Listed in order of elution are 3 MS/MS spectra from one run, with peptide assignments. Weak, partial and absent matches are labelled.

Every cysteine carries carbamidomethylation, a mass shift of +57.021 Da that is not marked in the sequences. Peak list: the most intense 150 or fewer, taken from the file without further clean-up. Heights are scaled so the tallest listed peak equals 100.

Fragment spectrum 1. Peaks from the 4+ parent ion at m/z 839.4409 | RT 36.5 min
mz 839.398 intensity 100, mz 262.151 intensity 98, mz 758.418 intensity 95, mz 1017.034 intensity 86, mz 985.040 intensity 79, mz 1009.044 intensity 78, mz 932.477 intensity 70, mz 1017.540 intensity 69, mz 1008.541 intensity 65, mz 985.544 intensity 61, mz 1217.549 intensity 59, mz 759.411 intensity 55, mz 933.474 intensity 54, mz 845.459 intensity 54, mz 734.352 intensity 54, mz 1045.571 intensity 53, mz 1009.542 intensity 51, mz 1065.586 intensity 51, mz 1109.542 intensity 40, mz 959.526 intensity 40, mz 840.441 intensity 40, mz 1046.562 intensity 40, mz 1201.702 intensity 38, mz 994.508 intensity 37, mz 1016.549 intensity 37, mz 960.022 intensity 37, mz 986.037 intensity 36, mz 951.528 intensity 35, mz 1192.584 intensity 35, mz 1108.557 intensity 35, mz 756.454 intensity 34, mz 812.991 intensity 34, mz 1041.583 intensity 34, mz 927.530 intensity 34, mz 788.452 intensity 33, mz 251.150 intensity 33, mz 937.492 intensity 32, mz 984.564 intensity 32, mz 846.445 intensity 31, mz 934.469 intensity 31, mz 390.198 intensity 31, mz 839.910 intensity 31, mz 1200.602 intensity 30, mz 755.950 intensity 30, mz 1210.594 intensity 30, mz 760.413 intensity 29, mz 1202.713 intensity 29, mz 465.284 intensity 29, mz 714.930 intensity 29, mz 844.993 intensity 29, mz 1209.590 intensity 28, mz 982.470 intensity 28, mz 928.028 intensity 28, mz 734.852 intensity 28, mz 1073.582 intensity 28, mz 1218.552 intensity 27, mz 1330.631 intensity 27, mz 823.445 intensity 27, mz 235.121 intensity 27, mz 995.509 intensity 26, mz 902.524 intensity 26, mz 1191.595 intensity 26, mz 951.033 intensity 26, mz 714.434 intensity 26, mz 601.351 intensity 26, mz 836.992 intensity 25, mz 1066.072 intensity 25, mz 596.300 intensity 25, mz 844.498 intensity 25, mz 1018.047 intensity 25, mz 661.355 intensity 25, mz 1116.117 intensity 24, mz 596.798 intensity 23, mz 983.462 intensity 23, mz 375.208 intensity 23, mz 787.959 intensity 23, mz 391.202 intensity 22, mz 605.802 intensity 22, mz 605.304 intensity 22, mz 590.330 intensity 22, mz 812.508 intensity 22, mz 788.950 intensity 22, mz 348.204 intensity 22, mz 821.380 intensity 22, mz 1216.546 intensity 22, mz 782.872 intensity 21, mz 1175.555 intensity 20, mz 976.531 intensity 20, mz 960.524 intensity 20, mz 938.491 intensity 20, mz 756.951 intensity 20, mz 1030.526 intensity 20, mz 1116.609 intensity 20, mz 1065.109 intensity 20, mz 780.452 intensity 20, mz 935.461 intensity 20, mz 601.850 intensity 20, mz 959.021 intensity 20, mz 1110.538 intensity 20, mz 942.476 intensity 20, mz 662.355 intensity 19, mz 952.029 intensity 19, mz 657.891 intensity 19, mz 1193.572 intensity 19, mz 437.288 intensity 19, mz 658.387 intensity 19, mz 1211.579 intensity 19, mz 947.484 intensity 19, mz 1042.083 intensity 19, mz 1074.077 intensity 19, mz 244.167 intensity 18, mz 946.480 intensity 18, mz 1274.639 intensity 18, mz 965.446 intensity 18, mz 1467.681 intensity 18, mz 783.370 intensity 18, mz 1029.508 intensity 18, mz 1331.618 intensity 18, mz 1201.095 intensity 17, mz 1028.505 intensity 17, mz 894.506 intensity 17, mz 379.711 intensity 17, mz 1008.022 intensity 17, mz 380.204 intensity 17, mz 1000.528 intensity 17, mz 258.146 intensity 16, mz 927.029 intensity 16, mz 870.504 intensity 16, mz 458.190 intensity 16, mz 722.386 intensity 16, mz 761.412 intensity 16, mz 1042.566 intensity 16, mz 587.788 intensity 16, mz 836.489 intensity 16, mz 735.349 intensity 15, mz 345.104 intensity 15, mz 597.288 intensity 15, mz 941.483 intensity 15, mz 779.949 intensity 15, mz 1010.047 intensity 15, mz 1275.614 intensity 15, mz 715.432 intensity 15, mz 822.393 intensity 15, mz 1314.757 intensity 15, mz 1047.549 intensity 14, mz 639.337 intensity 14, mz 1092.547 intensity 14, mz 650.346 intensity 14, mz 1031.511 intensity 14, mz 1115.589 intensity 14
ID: unidentified

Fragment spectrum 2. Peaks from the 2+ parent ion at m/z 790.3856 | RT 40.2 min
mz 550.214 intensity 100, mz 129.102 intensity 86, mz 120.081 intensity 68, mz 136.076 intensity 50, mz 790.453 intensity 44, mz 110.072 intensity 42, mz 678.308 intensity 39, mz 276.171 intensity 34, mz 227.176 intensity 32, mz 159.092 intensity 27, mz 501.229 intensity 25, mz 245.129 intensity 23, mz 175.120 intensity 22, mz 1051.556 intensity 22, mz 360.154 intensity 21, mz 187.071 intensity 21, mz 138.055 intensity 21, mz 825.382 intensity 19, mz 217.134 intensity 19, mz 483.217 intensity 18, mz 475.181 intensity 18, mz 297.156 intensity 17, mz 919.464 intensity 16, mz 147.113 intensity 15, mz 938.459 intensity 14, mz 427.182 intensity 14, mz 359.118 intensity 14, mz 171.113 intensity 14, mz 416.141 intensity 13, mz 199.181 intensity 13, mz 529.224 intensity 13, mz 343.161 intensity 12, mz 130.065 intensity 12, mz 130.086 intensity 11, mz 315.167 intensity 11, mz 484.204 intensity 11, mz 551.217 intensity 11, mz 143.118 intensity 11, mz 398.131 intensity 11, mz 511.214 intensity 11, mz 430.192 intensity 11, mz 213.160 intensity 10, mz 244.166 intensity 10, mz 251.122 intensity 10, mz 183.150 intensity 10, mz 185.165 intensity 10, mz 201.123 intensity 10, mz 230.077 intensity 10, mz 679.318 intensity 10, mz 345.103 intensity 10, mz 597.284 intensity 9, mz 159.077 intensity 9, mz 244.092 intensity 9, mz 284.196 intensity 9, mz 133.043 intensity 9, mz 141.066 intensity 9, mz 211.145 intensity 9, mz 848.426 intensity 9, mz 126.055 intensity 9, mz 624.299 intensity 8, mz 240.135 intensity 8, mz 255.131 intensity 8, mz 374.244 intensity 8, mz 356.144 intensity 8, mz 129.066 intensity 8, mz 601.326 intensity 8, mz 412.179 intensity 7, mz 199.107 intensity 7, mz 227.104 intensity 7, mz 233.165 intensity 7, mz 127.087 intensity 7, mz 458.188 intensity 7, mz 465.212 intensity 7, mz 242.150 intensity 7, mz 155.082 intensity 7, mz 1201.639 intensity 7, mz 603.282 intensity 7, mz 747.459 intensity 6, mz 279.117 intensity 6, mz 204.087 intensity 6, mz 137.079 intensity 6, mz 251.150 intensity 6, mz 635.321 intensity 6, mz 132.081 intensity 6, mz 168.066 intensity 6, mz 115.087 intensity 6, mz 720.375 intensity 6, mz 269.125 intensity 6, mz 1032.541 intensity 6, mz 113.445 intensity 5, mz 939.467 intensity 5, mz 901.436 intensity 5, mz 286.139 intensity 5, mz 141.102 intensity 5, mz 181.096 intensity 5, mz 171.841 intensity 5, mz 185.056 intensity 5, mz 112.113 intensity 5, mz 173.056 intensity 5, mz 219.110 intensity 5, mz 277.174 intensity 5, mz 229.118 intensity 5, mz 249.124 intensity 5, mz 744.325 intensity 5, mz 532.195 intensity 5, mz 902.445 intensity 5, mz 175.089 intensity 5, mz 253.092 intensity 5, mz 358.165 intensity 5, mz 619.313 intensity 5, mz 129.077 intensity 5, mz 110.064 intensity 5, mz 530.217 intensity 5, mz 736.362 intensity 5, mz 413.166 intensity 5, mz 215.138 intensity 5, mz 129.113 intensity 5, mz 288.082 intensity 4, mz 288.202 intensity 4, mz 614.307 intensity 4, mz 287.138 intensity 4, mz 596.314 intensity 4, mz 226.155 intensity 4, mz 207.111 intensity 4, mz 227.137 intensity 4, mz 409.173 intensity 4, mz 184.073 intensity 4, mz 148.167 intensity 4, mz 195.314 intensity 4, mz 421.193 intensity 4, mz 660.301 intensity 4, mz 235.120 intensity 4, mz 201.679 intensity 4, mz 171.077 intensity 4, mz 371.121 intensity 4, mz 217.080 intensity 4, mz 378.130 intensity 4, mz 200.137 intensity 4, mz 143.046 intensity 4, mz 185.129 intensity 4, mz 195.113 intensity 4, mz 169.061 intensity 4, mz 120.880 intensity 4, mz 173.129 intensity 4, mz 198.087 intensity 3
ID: ADGDGIILFKPFDDG
Confidence: confident, 99%
Ions assigned: 120.081 imm F; 159.077 a2; 169.061 b2-H2O; 173.056 y2-H2O; 187.071 b2; 230.077 int GDG; 244.092 b3; 284.196 int GII; 286.139 int DGI; 288.082 y3-H2O; 343.161 int GDGI; 345.103 int DGDG; 359.118 b4; 360.154 int PFD; 374.244 int ILF; 378.130 int FDD; 398.131 b5-H2O; 416.141 b5; 475.181 int PFDD; 501.229 a6; 511.214 b6-H2O; 529.224 b6; 550.214 y5; 551.217 y5 iso1; 624.299 b7-H2O; 660.301 y6-H2O; 678.308 y6; 825.382 y7; 938.459 y8; 939.467 y8 iso1

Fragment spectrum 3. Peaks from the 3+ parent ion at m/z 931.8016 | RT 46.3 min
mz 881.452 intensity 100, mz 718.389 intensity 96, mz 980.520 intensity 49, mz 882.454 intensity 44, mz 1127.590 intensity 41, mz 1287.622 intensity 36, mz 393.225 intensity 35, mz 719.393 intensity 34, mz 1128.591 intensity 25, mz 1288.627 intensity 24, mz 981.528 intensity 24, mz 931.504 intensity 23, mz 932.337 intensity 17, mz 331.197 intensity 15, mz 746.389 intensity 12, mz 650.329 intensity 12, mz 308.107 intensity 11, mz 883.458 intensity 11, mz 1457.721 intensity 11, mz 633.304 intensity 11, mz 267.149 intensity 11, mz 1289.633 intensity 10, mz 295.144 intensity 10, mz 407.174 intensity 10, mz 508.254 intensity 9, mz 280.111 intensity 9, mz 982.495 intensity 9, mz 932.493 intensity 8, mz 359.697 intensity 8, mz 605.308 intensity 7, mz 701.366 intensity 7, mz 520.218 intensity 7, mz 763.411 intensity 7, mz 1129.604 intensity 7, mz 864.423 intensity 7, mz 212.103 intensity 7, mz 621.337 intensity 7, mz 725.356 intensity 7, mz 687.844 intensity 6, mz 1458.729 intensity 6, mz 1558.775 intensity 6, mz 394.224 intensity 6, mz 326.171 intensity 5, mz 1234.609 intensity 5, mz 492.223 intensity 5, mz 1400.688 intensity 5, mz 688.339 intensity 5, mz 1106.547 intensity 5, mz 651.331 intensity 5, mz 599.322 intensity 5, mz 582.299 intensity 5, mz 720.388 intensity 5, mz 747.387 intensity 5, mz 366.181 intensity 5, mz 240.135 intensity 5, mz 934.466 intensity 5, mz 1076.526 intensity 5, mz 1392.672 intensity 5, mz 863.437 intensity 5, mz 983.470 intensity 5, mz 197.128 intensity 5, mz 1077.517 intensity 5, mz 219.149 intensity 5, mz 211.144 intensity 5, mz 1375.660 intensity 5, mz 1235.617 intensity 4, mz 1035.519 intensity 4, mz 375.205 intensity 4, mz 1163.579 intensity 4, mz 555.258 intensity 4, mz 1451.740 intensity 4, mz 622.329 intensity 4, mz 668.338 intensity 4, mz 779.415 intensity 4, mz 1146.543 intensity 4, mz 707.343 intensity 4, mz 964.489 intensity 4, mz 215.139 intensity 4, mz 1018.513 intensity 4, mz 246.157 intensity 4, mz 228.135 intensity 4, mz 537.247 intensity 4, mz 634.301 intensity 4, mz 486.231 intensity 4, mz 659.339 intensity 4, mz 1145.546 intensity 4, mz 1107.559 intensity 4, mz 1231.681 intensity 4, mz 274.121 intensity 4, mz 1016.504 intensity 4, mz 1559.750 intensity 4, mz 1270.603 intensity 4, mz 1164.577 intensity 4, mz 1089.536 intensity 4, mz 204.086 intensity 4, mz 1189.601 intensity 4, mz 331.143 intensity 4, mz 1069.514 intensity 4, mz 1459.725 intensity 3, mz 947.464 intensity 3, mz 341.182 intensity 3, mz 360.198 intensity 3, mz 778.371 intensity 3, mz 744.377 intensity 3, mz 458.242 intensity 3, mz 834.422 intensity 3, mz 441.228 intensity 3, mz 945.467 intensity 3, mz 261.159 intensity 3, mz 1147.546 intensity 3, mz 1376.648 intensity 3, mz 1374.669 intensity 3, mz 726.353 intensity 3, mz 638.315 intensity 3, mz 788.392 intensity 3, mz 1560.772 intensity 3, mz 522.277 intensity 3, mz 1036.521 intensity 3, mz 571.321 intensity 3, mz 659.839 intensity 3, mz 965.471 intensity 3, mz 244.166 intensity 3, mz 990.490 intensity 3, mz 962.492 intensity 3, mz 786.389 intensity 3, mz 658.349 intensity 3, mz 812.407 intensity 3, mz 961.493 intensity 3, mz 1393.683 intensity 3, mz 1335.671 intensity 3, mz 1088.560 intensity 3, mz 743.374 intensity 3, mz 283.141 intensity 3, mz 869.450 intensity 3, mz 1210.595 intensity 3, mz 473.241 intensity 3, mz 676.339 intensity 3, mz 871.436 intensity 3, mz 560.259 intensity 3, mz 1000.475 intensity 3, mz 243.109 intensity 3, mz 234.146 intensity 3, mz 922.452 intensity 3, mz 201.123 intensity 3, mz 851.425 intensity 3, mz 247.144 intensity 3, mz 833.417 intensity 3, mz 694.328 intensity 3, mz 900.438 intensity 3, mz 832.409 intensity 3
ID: FFAGNLLSGGAAGATGLCFVYPLDFAR isolated at M+1
Confidence: confident, 99%
Ions assigned: 201.123 int LS; 211.144 int PL; 219.149 int FV-CO; 228.135 int NL; 243.109 int AGN; 246.157 y2; 247.144 int FV; 267.149 a2; 274.121 int LC; 280.111 int CF-CO; 295.144 b2; 308.107 int CF; 326.171 int PLD; 331.143 int GLC; 359.697 y6(2+); 360.198 y6(2+) iso1; 366.181 b3; 393.225 y3; 394.224 y3 iso1; 407.174 int CFV; 441.228 y7(2+); 473.241 int PLDF; 508.254 y4; 520.218 b5-NH3; 537.247 b5; 621.337 y5; 633.304 b6-NH3; 650.329 b6; 651.331 b6 iso1; 701.366 y6-NH3; 718.389 y6; 719.393 y6 iso1; 746.389 b7-NH3; 747.387 b7-NH3 iso1; 763.411 b7; 833.417 b8-NH3; 834.422 b8-NH3 iso1; 863.437 y7-H2O; 864.423 y7-NH3; 881.452 y7; 882.454 y7 iso1; 883.458 y7 iso2; 934.466 y18-H2O(2+); 947.464 b10-NH3; 964.489 b10; 980.520 y8; 981.528 y8 iso1; 1018.513 b11-NH3; 1035.519 b11; 1036.521 b11 iso1; 1088.560 b12-H2O; 1089.536 b12-NH3; 1127.590 y9; 1128.591 y9 iso1; 1129.604 y9 iso2; 1146.543 b13-NH3; 1147.546 b13-NH3 iso1; 1163.579 b13; 1164.577 b13 iso1; 1234.609 b14; 1235.617 b14 iso1; 1270.603 y10-NH3; 1287.622 y10; 1288.627 y10 iso1; 1289.633 y10 iso2; 1335.671 b15; 1374.669 b16-H2O; 1375.660 b16-NH3; 1400.688 y11; 1457.721 y12; 1458.729 y12 iso1; 1459.725 y12 iso2; 1558.775 y13

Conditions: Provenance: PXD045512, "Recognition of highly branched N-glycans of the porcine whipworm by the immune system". This sample is of Trichuris suis origin. The study characterises N-glycans of the porcine whipworm Trichuris suis and tests their recognition by lectins, C-reactive protein and infected pig sera using a natural glycan microarray. The deposited LC-MS/MS run is a proteomic identification of a selected SDS-PAGE gel band from worm material. Proteolysis: trypsin. MS used: Q Exactive.